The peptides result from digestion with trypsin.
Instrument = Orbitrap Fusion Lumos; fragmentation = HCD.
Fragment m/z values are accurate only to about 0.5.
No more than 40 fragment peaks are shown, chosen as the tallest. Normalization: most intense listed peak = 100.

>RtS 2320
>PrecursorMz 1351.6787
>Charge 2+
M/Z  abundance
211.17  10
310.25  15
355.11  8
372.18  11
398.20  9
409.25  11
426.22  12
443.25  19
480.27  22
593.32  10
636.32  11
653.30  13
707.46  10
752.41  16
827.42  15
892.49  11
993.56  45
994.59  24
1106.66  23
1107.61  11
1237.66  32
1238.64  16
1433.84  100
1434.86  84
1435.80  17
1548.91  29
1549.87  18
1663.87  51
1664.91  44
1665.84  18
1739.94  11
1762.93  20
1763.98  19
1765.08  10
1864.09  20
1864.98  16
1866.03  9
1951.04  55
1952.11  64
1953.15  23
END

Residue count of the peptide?
The peptide is 26 residues long.

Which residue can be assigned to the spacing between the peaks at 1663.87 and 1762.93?
The peaks are 99.06 apart, matching valine (V) with residue mass 99.07.

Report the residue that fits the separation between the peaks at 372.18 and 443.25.
The distance between the peaks is 71.07, which fits the residue mass of alanine (A), 71.04.

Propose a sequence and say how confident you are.
ANADAPIVSTVDDPVMITNANLAYAR
Probability correct: 99%

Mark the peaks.
y13 (1433.84), y13 M+1 (1434.86), y18 M+1 (1952.11), y18 (1951.04), y15 (1663.87), y9 (993.56), y15 M+1 (1664.91), y11 (1237.66), y14 (1548.91), y9 M+1 (994.59), y10 (1106.66), y4 (480.27), y16 (1762.93), y17 (1864.09), b5 (443.25), y16 M+1 (1763.98), y14 M+1 (1549.87), y17 M+1 (1864.98), y11 M+1 (1238.64), b8 (752.41), b7 (653.30), b5-NH3 (426.22), y3 (409.25), b7-NH3 (636.32), y10 M+1 (1107.61), y8 (892.49), b4 (372.18), y6 (707.46), y5 (593.32), b4-NH3 (355.11)